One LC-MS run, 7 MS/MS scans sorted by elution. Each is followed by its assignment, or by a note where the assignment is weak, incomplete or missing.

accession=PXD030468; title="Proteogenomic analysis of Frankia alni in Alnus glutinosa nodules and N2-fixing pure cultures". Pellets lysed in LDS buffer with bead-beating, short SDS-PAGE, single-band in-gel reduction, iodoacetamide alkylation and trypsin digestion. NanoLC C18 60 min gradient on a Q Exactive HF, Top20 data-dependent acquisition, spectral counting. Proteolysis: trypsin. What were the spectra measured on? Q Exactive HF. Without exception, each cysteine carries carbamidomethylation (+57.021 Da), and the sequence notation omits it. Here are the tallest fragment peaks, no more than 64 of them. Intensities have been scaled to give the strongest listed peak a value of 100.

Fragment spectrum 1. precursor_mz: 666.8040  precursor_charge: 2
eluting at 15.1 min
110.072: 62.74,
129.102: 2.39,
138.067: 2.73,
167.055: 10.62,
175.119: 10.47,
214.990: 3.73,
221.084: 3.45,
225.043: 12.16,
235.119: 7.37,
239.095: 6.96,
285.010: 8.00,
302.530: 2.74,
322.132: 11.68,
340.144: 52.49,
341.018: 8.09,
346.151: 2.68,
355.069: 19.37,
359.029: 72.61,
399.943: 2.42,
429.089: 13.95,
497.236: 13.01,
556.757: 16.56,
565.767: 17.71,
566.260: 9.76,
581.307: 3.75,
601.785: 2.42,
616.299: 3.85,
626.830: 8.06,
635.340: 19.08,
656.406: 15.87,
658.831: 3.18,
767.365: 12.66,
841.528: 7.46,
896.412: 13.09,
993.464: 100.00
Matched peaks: no ion series assigned
First choice: no peptide assigned

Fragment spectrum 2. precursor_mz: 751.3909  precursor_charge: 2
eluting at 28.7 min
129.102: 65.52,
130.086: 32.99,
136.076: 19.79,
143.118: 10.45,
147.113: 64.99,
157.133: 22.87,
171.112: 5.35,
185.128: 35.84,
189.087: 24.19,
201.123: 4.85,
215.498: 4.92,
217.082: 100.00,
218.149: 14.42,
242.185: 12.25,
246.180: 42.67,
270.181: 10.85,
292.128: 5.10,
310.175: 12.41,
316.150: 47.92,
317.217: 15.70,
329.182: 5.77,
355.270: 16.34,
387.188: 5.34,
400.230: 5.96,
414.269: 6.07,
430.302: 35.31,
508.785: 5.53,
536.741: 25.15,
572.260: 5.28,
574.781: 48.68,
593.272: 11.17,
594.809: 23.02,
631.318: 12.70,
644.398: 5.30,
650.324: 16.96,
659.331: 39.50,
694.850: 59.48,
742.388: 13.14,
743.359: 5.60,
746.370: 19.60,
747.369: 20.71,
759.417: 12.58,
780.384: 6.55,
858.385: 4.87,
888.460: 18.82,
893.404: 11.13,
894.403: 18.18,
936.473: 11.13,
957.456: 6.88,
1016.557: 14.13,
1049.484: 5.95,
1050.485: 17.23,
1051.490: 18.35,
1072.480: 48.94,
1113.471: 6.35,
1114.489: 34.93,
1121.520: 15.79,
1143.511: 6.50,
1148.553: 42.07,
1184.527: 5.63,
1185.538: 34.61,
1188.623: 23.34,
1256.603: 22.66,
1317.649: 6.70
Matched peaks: no ion series assigned
First choice: unidentified

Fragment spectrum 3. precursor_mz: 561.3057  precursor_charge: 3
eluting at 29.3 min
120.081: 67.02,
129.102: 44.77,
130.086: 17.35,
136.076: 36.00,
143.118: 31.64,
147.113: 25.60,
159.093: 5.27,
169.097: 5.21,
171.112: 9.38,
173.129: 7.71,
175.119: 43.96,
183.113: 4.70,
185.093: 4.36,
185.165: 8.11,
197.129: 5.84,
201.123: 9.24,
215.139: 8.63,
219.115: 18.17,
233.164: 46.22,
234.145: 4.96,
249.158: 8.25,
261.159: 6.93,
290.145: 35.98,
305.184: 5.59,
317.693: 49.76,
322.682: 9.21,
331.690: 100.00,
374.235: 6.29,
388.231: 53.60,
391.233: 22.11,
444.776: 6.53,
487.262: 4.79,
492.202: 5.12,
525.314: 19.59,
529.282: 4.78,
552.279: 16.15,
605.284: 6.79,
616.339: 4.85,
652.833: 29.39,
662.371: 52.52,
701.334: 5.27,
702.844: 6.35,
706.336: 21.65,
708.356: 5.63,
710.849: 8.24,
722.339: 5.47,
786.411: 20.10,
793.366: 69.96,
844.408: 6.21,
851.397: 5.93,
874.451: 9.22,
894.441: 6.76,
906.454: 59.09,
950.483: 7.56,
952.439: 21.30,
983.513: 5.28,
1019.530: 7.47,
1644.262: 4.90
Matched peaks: 120.081 b2-NH3(2+), 169.097 AP internal, 173.129 IS-CO internal, 175.119 y1, 183.113 IS-H2O internal, 197.129 TI-H2O internal, 201.123 IS internal, 215.139 TI internal, 290.145 y2, 322.682 b6-H2O(2+), 331.690 b6(2+), 388.231 b7(2+), 444.776 b8(2+), 492.202 y4, 525.314 b5, 605.284 y5, 662.371 b6, 706.336 y6, 793.366 y7, 906.454 y8, 1019.530 y9
First choice: VRAPTHIISTISDDR isolated at M+1
Match probability: 0.99
Bond coverage: 9 of 14

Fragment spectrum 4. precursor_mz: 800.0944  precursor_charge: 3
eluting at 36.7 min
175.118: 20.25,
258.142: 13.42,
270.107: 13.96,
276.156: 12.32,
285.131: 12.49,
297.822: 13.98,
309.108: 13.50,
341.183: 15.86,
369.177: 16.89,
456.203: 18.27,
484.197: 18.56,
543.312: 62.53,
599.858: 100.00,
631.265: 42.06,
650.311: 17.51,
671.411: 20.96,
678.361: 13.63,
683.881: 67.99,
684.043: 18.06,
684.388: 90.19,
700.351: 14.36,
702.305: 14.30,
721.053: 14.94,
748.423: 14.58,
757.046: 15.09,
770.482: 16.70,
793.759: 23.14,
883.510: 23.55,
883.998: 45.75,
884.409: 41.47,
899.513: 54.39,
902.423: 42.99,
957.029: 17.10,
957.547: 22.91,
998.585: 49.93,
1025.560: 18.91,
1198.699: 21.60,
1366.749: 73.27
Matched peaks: 258.142 y2-H2O, 270.107 PGD internal, 276.156 y2, 369.177 PGDV internal, 456.203 a4, 484.197 b4, 543.312 y5, 631.265 b5, 650.311 b12(2+), 671.411 y6, 683.881 y13(2+), 684.388 y13(2+)+i, 702.305 b6, 770.482 y7, 793.759 p-NH3(3+), 883.510 y17(2+), 884.409 b8-H2O, 899.513 y8, 902.423 b8, 957.029 y18(2+), 998.585 y9, 1025.560 y19(2+), 1366.749 y13
First choice: MSQHFASLKPGDVVEVKGPIEK isolated at M+2
Match probability: 0.90
Bond coverage: 13 of 21

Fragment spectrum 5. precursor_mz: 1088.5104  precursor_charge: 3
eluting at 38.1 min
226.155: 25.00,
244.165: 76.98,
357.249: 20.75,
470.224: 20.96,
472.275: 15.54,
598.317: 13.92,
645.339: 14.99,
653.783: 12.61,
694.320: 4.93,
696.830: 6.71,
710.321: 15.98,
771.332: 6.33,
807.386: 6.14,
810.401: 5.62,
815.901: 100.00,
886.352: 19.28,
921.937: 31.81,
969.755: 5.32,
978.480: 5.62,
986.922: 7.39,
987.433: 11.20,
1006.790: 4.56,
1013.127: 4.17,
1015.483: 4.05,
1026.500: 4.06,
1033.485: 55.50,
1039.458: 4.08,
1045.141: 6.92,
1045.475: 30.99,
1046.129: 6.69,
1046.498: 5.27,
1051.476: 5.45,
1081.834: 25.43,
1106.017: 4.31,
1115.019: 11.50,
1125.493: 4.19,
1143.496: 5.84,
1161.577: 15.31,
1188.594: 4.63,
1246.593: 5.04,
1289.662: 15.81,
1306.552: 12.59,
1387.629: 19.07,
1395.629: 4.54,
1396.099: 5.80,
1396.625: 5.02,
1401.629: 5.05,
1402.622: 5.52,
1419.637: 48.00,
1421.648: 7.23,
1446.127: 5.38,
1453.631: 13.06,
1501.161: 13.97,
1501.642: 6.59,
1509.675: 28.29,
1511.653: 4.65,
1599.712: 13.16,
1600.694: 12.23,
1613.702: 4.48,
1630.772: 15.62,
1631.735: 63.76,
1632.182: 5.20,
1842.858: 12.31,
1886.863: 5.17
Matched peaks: 226.155 b2, 244.165 y2, 357.249 y3, 470.224 b4, 472.275 y4, 598.317 PEDKK internal, 645.339 y11(2+), 653.783 b10(2+), 710.321 b11(2+), 771.332 b6, 807.386 y7, 815.901 y14(2+), 886.352 b7, 921.937 y16(2+), 978.480 y17(2+), 986.922 b16(2+), 1015.483 y9-H2O, 1033.485 y9, 1045.141 y26(3+), 1045.475 y26(3+)+i, 1081.834 p-H2O(3+), 1106.017 b18-H2O(2+), 1115.019 b18(2+), 1125.493 b9-H2O, 1143.496 b9, 1161.577 y10, 1188.594 y20(2+), 1289.662 y11, 1306.552 b10, 1387.629 y23-H2O(2+), 1395.629 b23(2+), 1401.629 b11-H2O, 1402.622 b11-NH3, 1419.637 b11, 1501.161 b25-NH3(2+), 1509.675 b25(2+), 1613.702 b13-H2O, 1630.772 y14, 1631.735 b13, 1842.858 y16
First choice: KPEDWDDKEYIPDPEDKKPEGYDDIPK isolated at M+2
Match probability: 0.99
Bond coverage: 16 of 26

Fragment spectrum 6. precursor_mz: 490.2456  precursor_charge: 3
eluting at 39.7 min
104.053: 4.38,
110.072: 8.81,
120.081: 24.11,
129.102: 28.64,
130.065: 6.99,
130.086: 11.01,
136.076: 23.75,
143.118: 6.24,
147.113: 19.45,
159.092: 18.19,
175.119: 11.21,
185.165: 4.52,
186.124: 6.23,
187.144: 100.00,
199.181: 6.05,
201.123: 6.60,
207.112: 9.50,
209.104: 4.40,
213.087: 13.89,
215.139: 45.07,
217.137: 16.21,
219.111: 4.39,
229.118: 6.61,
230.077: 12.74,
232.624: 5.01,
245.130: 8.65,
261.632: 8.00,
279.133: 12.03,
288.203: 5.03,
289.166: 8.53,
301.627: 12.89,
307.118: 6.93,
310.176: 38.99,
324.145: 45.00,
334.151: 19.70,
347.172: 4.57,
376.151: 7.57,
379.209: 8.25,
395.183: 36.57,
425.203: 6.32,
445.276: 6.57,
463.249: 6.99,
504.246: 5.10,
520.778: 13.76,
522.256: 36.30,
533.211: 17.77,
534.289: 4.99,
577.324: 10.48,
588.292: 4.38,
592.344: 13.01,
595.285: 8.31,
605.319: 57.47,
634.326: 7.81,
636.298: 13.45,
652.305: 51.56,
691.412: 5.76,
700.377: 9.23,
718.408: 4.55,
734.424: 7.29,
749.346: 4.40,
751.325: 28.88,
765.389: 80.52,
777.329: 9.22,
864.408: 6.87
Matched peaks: 110.072 Imm-H, 129.102 y1-H2O, 130.086 y1-NH3, 136.076 Imm-Y, 147.113 y1, 159.092 Imm-W, 261.632 y4(2+), 310.176 y2, 324.145 b2, 376.151 PN(deam)Y internal, 395.183 b3, 425.203 y3, 504.246 y4-H2O, 522.256 y4, 577.324 a5, 605.319 b5, 636.298 y5, 718.408 b6, 751.325 y6, 864.408 y7
First choice: WHAPLIDNPN(deam)YK
Match probability: 0.99
Error: +0.2 ppm | Bond coverage: 9 of 11

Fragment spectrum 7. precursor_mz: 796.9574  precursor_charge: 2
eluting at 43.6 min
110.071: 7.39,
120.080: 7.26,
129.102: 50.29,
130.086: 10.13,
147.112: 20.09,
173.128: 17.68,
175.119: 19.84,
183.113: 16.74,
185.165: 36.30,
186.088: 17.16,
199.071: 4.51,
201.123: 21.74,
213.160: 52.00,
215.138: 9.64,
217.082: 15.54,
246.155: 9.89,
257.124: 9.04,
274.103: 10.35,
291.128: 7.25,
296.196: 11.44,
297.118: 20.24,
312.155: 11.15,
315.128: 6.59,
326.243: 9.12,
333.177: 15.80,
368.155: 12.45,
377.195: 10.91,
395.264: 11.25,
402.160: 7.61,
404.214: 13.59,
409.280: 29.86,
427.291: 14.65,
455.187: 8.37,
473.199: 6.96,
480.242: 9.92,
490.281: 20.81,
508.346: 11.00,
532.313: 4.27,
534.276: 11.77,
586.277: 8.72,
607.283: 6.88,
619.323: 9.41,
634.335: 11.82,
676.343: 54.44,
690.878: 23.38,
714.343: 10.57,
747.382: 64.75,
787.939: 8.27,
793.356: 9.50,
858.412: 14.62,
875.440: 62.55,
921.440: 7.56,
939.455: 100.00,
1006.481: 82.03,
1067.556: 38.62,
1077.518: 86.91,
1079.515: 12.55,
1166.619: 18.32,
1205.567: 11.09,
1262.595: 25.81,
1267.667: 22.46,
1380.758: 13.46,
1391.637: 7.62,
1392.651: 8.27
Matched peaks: no ion series assigned
First choice: unknown